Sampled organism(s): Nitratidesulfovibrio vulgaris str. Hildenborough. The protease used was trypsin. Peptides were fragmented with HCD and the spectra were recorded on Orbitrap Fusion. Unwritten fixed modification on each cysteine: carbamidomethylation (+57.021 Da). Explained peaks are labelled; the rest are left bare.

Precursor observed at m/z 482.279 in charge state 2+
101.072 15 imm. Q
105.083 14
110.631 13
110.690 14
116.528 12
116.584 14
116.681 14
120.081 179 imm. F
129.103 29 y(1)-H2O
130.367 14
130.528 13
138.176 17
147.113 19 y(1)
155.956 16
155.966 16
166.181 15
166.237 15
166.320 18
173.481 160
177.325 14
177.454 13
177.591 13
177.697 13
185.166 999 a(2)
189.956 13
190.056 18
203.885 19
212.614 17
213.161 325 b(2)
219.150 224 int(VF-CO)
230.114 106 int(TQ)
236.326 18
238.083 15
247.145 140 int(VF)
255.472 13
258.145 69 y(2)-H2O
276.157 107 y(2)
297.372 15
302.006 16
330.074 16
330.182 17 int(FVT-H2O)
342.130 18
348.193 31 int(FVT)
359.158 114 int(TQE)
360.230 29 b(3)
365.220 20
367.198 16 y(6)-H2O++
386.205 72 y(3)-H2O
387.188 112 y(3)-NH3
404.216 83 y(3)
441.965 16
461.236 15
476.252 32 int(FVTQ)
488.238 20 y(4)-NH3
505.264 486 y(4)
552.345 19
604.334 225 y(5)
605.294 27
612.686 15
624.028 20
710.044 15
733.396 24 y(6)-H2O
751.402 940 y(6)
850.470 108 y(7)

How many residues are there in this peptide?
A total of 8 residues.

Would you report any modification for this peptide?
No, none to report.

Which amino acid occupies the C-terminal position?
Lysine [K].

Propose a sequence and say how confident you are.
LVFVTQEK
How sure: firm

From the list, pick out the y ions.
y1, y2, y3, y4, y5, y6 and y7.

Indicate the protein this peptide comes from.
Pancreas/duodenum homeobox protein 1 (DVU_1692, Q72BE4), residues 44 to 51.

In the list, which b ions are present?
b2 and b3.